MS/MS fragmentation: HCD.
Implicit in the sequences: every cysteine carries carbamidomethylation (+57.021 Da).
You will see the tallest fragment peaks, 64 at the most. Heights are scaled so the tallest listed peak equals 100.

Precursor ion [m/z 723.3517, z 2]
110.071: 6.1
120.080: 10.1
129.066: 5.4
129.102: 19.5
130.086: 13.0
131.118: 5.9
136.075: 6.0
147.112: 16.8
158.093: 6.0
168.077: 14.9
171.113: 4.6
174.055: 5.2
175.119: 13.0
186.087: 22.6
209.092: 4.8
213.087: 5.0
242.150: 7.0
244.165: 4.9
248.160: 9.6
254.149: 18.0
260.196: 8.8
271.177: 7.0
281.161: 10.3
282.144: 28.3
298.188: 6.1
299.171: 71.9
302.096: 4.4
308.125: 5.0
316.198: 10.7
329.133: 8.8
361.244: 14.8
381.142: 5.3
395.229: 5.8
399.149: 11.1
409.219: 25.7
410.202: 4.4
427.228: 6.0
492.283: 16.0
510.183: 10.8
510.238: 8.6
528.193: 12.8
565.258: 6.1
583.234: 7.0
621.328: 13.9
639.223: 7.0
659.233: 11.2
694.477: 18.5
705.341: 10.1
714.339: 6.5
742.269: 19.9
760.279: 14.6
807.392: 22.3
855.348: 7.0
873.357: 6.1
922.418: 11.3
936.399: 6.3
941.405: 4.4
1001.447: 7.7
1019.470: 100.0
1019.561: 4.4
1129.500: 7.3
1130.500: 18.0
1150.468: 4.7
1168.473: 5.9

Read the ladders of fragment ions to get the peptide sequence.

Charge 2+ and m/z 723.3517 put the neutral mass of the precursor at 1444.689 Da.

Reading the y ions from the C-terminus, with water plus a proton (19.018) as the start:
y1 147.112: +128.094 = K
y2 260.196: +113.084 = L/I
y3 361.244: +101.048 = T
y4 492.283: +131.039 = M
y5 621.328: +129.045 = E
y? 807.392: +186.064 = perhaps W, or A + D, or E + G (order unknown)
y? 922.418: +115.026 = tentatively D
y? 1019.470: +97.052 = P
The last y ion falls 426.23 short of MH+, which corresponds to a stretch of undetermined residues

With a proton (1.007) as the starting point, the b ladder from the N-terminus reads:
b2 186.087: +185.080 = perhaps A + N, or G + Q (order unknown)
b3 299.171: +113.084 = L/I
b4 427.228: +128.057 = Q

Partial sequence: [185.080 Da]LQP[115.026 Da][186.064 Da]EMTLK. Leu and Ile weigh the same, so both are written L.

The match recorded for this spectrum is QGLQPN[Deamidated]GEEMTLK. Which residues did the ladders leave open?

QG accounts for the 185.080 gap (calc. 185.080).
N[Deamidated] accounts for the 115.026 gap (calc. 115.027).
GE accounts for the 186.064 gap (calc. 186.064).
Total: 1444.687 Da calculated, 1444.689 Da from the precursor.

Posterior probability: 0.99
Peak identities:
* 129.102 = y1-H2O
* 130.086 = y1-NH3
* 147.112 = y1
* 158.093 = a2
* 168.077 = b2-H2O
* 171.113 = internal GL
* 186.087 = b2
* 213.087 = internal PN[Deamidated]
* 242.150 = internal LQ
* 260.196 = y2
* 271.177 = a3
* 281.161 = b3-H2O
* 282.144 = b3-NH3
* 299.171 = b3
* 302.096 = internal N[Deamidated]GE
* 361.244 = y3
* 399.149 = internal PN[Deamidated]GE
* 409.219 = b4-H2O
* 410.202 = b4-NH3
* 427.228 = b4
* 492.283 = y4
* 510.238 = y9++
* 528.193 = internal PN[Deamidated]GEE
* 565.258 = y10-H2O++
* 621.328 = y5
* 659.233 = internal PN[Deamidated]GEEM
* 714.339 = p-H2O++
* 807.392 = y7
* 922.418 = y8
* 936.399 = b9-H2O
* 1019.470 = y9
* 1130.500 = y10-NH3